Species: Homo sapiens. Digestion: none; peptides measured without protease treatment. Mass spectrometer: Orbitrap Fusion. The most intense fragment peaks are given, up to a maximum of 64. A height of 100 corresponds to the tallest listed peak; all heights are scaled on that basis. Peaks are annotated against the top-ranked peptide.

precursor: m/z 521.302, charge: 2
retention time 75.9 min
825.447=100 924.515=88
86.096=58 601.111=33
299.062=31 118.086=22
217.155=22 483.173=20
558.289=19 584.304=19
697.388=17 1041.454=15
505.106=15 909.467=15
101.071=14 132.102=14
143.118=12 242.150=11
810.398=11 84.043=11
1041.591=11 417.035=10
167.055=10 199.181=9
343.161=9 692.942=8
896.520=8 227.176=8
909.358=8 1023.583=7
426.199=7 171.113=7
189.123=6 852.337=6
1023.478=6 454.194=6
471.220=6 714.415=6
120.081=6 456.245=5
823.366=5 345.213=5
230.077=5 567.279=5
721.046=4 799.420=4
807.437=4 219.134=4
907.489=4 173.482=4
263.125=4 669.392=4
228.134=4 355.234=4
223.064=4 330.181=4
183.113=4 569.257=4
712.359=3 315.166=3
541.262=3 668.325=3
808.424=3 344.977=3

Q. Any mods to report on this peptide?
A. None to report.

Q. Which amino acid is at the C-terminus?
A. Valine [V].

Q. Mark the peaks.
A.
118.086 → y1
217.155 → y2
345.213 → y3
227.176 → b2
355.234 → b3
584.304 → b6
697.388 → b7
825.447 → b8
924.515 → b9
567.279 → b6-17
807.437 → b8-18
808.424 → b8-17
907.489 → b9-17
199.181 → a2
669.392 → a7
896.520 → a9
1041.591 → prec
143.118 → int. GL-28
171.113 → int. GL
228.134 → int. QV
230.077 → int. DGG
242.150 → int. LQ
343.161 → int. DGGL
86.096 → imm(L/I)
101.071 → imm(Q)

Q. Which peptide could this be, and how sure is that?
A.
1. ILQDGGLQVV - 0.99

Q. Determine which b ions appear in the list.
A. b2, b3, b6, b7, b8 and b9.

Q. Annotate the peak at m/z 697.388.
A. m/z 697.388: b7, the first 7 residues (ILQDGGL), charge 1+.

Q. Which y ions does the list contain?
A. y1, y2 and y3.

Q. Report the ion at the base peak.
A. The peak at m/z 825.447 comes from b8, that is, the first 8 residues (ILQDGGLQ), charge 1+.